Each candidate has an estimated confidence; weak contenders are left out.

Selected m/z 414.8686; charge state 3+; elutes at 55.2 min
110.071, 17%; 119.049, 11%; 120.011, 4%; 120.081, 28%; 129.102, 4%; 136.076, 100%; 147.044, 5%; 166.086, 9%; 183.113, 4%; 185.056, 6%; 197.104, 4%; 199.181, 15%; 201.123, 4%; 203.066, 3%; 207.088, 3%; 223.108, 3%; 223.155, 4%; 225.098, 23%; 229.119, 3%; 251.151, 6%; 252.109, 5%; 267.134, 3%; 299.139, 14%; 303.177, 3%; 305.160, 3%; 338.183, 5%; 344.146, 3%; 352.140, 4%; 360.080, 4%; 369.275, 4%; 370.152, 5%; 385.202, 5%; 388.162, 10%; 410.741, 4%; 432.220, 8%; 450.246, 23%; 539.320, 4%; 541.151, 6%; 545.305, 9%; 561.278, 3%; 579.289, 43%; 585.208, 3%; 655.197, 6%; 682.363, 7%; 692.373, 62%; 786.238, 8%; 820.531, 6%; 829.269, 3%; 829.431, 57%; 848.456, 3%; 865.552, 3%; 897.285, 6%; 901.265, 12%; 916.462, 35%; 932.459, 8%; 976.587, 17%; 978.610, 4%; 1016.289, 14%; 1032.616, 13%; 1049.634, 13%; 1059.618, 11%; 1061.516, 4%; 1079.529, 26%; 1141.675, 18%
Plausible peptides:
  YYSHLEGARF | 0.99
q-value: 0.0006
Peak labels:
110.071, 17% (imm. H); 119.049, 11% (?); 120.011, 4% (?); 120.081, 28% (imm. F); 129.102, 4% (?); 136.076, 100% (imm. Y); 147.044, 5% (?); 166.086, 9% (y1); 183.113, 4% (?); 185.056, 6% (?); 197.104, 4% (internal SH-CO); 199.181, 15% (?); 201.123, 4% (?); 203.066, 3% (?); 207.088, 3% (internal SH-H2O); 223.108, 3% (?); 223.155, 4% (internal HL-CO); 225.098, 23% (internal SH); 229.119, 3% (?); 251.151, 6% (internal HL); 252.109, 5% (?); 267.134, 3% (?); 299.139, 14% (a2); 303.177, 3% (?); 305.160, 3% (y2-NH3); 338.183, 5% (internal SHL); 344.146, 3% (?); 352.140, 4% (?); 360.080, 4% (?); 369.275, 4% (?); 370.152, 5% (internal YSH-H2O); 385.202, 5% (?); 388.162, 10% (internal YSH); 410.741, 4% (?); 432.220, 8% (?); 450.246, 23% (y4); 539.320, 4% (?); 541.151, 6% (?); 545.305, 9% (?); 561.278, 3% (y5-H2O); 579.289, 43% (y5); 585.208, 3% (?); 655.197, 6% (?); 682.363, 7% (?); 692.373, 62% (y6); 786.238, 8% (?); 820.531, 6% (?); 829.269, 3% (?); 829.431, 57% (y7); 848.456, 3% (?); 865.552, 3% (?); 897.285, 6% (?); 901.265, 12% (?); 916.462, 35% (y8); 932.459, 8% (?); 976.587, 17% (?); 978.610, 4% (?); 1016.289, 14% (?); 1032.616, 13% (?); 1049.634, 13% (?); 1059.618, 11% (?); 1061.516, 4% (y9-H2O); 1079.529, 26% (y9); 1141.675, 18% (?)

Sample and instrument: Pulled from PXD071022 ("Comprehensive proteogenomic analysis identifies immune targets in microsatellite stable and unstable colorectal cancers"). The sample analysed here came from Homo sapiens. Conditions of this sample: material: primary tumor tissue (colon); clinical group: colorectal adenocarcinoma; extract: HLA class I peptides (W6/32 immunoprecipitation). No enzymatic digestion preceded the measurement of these peptides. Instrument | Orbitrap Ascend.